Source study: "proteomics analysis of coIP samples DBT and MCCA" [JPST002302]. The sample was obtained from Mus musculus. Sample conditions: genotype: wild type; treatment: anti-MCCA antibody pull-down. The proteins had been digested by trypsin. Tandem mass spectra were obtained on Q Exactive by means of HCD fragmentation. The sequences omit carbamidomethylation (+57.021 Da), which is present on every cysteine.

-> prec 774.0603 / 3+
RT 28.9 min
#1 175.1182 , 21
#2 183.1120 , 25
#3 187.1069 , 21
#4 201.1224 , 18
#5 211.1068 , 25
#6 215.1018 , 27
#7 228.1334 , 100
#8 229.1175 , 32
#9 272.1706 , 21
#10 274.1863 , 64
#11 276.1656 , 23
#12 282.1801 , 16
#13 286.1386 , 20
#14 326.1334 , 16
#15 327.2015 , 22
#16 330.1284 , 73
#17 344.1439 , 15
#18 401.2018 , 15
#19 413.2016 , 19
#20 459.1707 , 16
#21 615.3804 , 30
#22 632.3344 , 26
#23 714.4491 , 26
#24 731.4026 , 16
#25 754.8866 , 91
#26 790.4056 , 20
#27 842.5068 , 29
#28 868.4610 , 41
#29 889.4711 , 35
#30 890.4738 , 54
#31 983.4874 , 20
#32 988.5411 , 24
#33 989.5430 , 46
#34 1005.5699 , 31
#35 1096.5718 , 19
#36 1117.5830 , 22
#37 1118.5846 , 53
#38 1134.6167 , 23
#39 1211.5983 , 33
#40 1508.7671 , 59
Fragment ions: {"y1": 175.1182, "y2": 276.1656, "y5": 632.3344, "y6": 731.4026, "y7": 868.4610, "y8": 983.4874, "y9": 1096.5718, "y10": 1211.5983, "y13": 1508.7671, "y13 2+": 754.8866, "y14 2+": 790.4056, "b2": 228.1334, "b3": 327.2015, "b2-NH3": 211.1068, "int. VDA": 286.1386, "int. EVD-H2O": 326.1334, "int. EVD": 344.1439, "int. PTVD": 413.2016}
Call: LNVEVDAAPTVDLN[+0.9840]HVLNETR
Probability correct: 99%
Not ruled out: none in contention
Mods: deamidation on N14; Calculated monoisotopic mass: 2319.1707 Da; Intensity explained: 45%; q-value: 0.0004; Measured neutral mass: 2319.159 Da